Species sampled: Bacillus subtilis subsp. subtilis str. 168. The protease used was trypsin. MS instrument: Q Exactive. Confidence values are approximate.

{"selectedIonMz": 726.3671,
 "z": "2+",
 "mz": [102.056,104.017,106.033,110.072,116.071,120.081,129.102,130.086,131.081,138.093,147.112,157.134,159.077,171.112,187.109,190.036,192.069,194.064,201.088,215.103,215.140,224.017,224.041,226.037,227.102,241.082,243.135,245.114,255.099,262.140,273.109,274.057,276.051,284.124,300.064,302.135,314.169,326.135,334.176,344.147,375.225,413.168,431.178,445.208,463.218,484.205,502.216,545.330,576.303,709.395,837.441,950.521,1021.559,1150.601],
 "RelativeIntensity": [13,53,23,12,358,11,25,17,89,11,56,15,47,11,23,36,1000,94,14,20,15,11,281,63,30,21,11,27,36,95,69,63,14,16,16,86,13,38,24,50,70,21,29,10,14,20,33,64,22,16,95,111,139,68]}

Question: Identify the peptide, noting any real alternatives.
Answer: SAE[Methyl]EALEYGLIDK (highly likely)

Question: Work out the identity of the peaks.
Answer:
- y9, 1021.559
- y8, 950.521
- y7, 837.441
- y2, 262.140
- a2, 131.081
- b3, 302.135
- y3, 375.225
- y10, 1150.601
- y5, 545.330
- y1, 147.112
- internal AE[Methyl]E, 344.147
- b2, 159.077
- internal AE[Methyl]E-H2O, 326.135
- b5, 502.216
- b4, 431.178
- y2-NH3, 245.114
- y1-H2O, 129.102
- internal YGL, 334.176
- b4-H2O, 413.168
- b5-H2O, 484.205
- y1-NH3, 130.086
- b3-H2O, 284.124
- internal LEYG, 463.218
- Imm-E, 102.056
- internal EAL, 314.169

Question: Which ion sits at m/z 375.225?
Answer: m/z 375.225 is due to y3, that is, the last 3 residues (IDK), charge 1+.

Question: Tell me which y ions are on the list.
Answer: y1, y2, y3, y5, y7, y8, y9 and y10.

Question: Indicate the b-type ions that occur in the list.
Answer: b2, b3, b4 and b5.